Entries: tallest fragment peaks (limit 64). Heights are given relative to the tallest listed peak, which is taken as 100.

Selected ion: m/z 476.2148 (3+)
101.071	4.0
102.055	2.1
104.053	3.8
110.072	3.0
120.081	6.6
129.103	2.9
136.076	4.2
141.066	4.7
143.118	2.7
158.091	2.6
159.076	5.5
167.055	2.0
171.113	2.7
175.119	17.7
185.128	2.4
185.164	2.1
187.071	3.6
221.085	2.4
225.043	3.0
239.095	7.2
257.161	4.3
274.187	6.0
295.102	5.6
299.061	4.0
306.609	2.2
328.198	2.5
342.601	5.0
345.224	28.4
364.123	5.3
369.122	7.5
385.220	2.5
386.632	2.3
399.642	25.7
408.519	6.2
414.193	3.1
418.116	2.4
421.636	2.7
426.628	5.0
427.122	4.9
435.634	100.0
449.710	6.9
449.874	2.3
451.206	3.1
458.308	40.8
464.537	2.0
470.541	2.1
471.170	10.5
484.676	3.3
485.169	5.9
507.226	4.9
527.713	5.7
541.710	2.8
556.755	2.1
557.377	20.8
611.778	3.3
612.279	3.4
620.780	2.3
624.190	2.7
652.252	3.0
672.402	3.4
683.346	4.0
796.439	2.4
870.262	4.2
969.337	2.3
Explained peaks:
immonium Q 101.071
immonium E 102.055
immonium M 104.053
y1-NH3 158.091
a2 159.076
y1 175.119
b2 187.071
y2-NH3 257.161
y2 274.187
y3-NH3 328.198
y3 345.224
b4 414.193
y4 458.308
parent-NH3+++ 470.541
y9++ 507.226
y10++ 556.755
y5 557.377
y11-H2O++ 611.778
y11-NH3++ 612.279
y11++ 620.780
b6 624.190
y6 672.402
b8 870.262
b9 969.337
Best hit: GEQVDGMDVLAVR plus a calcium ion in place of two protons (+37.947 Da), site not determined
P(correct): 90%
Taxon: Paracoccus denitrificans
Neutral mass: 1425.623 Da

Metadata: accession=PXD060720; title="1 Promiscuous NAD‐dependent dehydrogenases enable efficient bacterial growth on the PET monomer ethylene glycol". The sample was sourced from Paracoccus denitrificans SD1. Sample conditions: material: cells. The proteins had been digested by trypsin. The measurements used Orbitrap Exploris 480 as the mass spectrometer and HCD for fragmentation.